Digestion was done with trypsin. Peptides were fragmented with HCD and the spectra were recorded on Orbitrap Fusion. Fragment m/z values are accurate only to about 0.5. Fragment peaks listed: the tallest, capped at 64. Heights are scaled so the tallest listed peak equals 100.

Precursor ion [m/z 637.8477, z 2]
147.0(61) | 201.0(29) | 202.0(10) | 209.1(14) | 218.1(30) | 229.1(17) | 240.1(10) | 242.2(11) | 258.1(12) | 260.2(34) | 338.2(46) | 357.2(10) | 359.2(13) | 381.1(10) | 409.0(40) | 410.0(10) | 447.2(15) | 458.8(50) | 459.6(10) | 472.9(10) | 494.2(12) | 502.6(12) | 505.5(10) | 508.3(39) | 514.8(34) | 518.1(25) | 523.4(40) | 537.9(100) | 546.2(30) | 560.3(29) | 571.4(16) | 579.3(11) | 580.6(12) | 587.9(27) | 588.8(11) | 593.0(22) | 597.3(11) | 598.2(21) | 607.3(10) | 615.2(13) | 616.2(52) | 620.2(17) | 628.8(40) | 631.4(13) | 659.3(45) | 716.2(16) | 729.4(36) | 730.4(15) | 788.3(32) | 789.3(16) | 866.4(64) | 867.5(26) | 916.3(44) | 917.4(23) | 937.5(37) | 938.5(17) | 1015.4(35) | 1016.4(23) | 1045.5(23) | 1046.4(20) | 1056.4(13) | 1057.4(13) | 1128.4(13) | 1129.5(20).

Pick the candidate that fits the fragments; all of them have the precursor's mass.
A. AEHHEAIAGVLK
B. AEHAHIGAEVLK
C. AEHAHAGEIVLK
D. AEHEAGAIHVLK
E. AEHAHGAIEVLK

Candidate B. Matched b and y ion counts: 13 for A, 19 for B, 16 for C, 12 for D and 16 for E.

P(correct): 99%
Peak annotations: y1+ 147.0, b2+ 201.0, y2-H2O+ 242.2, y2+ 260.2, b3+ 338.2, y3+ 359.2, a4+ 381.1, b4+ 409.0, b4+ isotope 410.0, b9++ 458.8, b10++ 508.3, a5+ 518.1, y10++ 537.9, b5+ 546.2, y6+ 616.2, prec-H2O++ 628.8, b6+ 659.3, b7+ 716.2, y7+ 729.4, y7+ isotope 730.4, y8+ 866.4, y8+ isotope 867.5, b9+ 916.3, b9+ isotope 917.4, y9+ 937.5, y9+ isotope 938.5, b10+ 1015.4, b10+ isotope 1016.4, b11+ 1128.4